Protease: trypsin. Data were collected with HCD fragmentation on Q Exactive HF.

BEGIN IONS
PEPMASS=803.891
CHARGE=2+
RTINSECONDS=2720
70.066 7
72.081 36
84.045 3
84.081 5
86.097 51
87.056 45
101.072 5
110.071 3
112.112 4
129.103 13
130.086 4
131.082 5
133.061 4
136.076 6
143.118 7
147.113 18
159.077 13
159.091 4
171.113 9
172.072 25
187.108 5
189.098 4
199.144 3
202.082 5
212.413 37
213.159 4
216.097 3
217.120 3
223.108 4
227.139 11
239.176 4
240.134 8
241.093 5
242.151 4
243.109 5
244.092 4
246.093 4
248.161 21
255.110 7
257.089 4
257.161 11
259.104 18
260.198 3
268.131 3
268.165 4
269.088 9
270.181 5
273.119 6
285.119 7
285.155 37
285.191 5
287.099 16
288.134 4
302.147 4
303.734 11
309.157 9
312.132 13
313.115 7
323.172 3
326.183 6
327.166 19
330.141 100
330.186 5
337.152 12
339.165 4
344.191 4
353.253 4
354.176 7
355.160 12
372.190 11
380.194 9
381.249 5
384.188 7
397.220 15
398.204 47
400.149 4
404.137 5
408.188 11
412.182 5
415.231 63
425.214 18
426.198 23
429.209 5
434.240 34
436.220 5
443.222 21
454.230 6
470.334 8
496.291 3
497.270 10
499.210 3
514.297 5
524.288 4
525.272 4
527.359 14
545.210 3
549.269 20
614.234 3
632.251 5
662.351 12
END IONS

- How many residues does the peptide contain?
  The peptide is 16 residues long.

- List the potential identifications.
  ASNGIVSGSGDIDWTK (near certain, 99%)

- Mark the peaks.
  {"147.11": "y1", "248.16": "y2", "434.24": "y3", "549.27": "y4", "662.35": "y5", "159.08": "b2", "273.12": "b3", "330.14": "b4", "443.22": "b5", "129.10": "y1-H2O", "130.09": "y1-NH3", "255.11": "b3-H2O", "312.13": "b4-H2O", "313.12": "b4-NH3", "425.21": "b5-H2O", "426.20": "b5-NH3", "524.29": "b6-H2O", "525.27": "b6-NH3", "131.08": "a2", "302.15": "a4", "415.23": "a5", "202.08": "internal-GSG", "241.09": "internal-SNG-H2O", "259.10": "internal-SNG", "270.18": "internal-GIV", "285.16": "internal-NGI", "372.19": "internal-SNGI", "72.08": "imm. V", "84.08": "imm. K-NH3", "86.10": "imm. L/I", "87.06": "imm. N", "159.09": "imm. W"}

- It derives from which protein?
  Dihydrolipoamide dehydrogenase (E3) component of pyruvate/2-oxoglutarate dehydrogenase complex or glutathione oxidoreductase (Lpd) (R53137_KAKDMLNK_00851, A0ABN9YWU9), residues 66 to 81; the same sequence is also encoded elsewhere (other genes: 1).

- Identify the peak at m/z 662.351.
  The ion y5 gives the peak at m/z 662.351; it corresponds to the last 5 residues (IDWTK), charge 1+.